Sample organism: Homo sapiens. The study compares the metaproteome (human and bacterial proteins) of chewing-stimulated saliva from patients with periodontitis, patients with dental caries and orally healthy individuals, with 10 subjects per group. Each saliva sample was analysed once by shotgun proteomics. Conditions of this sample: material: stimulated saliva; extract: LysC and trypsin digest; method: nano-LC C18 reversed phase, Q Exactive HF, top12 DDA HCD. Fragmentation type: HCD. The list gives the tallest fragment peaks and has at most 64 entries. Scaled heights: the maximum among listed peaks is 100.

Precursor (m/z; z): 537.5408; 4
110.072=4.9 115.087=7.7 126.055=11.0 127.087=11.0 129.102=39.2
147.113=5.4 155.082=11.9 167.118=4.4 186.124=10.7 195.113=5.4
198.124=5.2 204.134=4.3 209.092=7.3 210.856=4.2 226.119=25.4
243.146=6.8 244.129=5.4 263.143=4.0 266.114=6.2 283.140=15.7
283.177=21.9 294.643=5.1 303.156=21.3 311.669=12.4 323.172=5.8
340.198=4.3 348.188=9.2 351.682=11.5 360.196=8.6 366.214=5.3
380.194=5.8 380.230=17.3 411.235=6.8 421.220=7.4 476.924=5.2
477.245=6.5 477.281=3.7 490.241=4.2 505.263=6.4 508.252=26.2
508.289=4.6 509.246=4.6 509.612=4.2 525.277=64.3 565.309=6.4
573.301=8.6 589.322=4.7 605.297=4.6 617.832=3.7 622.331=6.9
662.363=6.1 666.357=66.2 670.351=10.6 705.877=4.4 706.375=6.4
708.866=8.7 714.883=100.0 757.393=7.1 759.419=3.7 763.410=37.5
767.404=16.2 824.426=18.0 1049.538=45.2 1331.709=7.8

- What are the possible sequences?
  NKPQGPPPPGKPQGPPPQGGSK 0.99

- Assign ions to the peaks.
  714.883 y15++ | 666.357 y14++ | 525.277 b5 | 1049.538 y11 | 129.102 y1-H2O | 763.410 y16++ | 508.252 b5-NH3 | 226.119 b2-NH3 | 283.177 int(PGK) | 303.156 b6-NH3++ | 824.426 y9 | 380.230 int(PPGK) | 767.404 y8 | 283.140 int(PQG) | 311.669 b6++ | 155.082 int(GP) | 351.682 b7-NH3++ | 127.087 int(GP-CO) | 186.124 int(GK) | 670.351 y7 | 348.188 y4 | 360.196 b7++ | 573.301 y6 | 1331.709 y14 | 622.331 b6 | 411.235 int(KPQG) | 243.146 b2 | 477.245 b10-NH3++ | 706.375 y15-NH3++ | 565.309 int(PGKPQG) | 662.363 b13++ | 323.172 b3-NH3 | 380.194 int(PQGP) | 195.113 int(PP) | 147.113 y1 | 476.924 y15+++ | 589.322 y12++ | 508.289 int(PGKPQ) | 705.877 y15-H2O++ | 167.118 int(PP-CO) | 340.198 b3 | 263.143 b5++ | 477.281 int(PPPGK) | 617.832 y13++